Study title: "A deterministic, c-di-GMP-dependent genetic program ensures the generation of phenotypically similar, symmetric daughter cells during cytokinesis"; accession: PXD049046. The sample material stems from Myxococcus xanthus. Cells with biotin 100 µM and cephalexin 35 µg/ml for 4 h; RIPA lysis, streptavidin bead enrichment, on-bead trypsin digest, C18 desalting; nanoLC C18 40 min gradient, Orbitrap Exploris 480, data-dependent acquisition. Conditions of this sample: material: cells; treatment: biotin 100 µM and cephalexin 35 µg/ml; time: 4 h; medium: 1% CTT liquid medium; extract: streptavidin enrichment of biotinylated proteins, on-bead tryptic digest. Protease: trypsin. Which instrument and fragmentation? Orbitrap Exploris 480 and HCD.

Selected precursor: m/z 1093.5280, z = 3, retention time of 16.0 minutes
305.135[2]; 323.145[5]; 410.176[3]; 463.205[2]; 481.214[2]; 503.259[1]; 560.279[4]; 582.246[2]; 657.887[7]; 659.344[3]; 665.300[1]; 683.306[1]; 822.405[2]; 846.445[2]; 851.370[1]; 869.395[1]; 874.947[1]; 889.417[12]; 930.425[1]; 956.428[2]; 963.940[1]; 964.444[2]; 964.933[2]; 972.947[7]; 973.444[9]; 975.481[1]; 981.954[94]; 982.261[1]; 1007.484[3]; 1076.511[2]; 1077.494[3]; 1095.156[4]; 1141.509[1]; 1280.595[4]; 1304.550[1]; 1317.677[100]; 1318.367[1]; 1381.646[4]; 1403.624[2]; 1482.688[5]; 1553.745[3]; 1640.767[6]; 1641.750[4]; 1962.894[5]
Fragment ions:
323.145,b3
410.176,b4
481.214,b5
683.306,b7
869.395,b8
956.428,b9
1141.509,b11
1304.550,b12
1403.624,b13
972.947,b19^2
1317.677,y12-NH3
305.135,b3-H2O
463.205,b5-H2O
665.300,b7-H2O
851.370,b8-H2O
963.940,b19-H2O^2
964.444,b19-NH3^2
1077.494,b21-H2O^2
973.444,b19^2+i
Hits: {"NAHSATTWSGQYVGGAEARINTQWLLTSGTT": 0.90}
Chemical formula: C142H216N42O48; Error: -4.0 ppm; Bond coverage: 10 of 30; Protein: Streptavidin (P22629); Location: 109-139; Species: Streptomyces avidinii; Neutral mass: 3277.562 Da; Order taken from the database: N1-H3, G10-Q11, G14-R19, I20-T31